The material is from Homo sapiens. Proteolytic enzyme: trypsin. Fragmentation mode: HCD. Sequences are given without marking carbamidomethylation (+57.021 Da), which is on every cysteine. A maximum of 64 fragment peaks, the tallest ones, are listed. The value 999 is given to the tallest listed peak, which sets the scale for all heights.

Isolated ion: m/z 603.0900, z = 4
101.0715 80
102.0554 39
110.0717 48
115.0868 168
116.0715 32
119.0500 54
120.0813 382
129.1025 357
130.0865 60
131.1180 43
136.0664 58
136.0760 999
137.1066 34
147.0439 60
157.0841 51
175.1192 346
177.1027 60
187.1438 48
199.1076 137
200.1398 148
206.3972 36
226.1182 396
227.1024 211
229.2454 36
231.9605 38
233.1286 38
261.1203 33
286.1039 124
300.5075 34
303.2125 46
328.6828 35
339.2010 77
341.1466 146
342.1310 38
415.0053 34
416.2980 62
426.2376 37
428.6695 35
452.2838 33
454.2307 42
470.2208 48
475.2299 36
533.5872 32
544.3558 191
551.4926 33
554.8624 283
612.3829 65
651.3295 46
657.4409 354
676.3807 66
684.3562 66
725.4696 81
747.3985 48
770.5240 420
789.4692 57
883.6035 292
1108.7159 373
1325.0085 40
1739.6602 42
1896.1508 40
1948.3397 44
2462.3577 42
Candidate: YPEDKITPEN(+0.98)LPQILLQLKR - 85%; YPEDKITPENLPQILLQLKR selected as M+1 - 5%
Formula: C110H181N27O33
Calculated monoisotopic mass: 2408.3315 Da
Share of listed intensity explained: 64%
Bonds covered: 9 of 19
Protein match: Matrin-3 (MATR3, P43243)
Precursor neutral mass: 2408.331 Da
Fragment ions, assuming the first:
101.0715 → imm. Q
102.0554 → imm. E
136.0760 → imm. Y
175.1192 → y1
199.1076 → internal-TP
200.1398 → y3-NH3++
226.1182 → internal-PQ
227.1024 → internal-PE
233.1286 → a2
261.1203 → b2
303.2125 → y2
339.2010 → internal-LPQ
342.1310 → internal-PED
416.2980 → y3
452.2838 → internal-LPQI
454.2307 → internal-N(+0.98)LPQ
470.2208 → internal-PEDK
544.3558 → y4
554.8624 → y9++
657.4409 → y5
684.3562 → internal-PEDKIT
770.5240 → y6
883.6035 → y7
1108.7159 → y9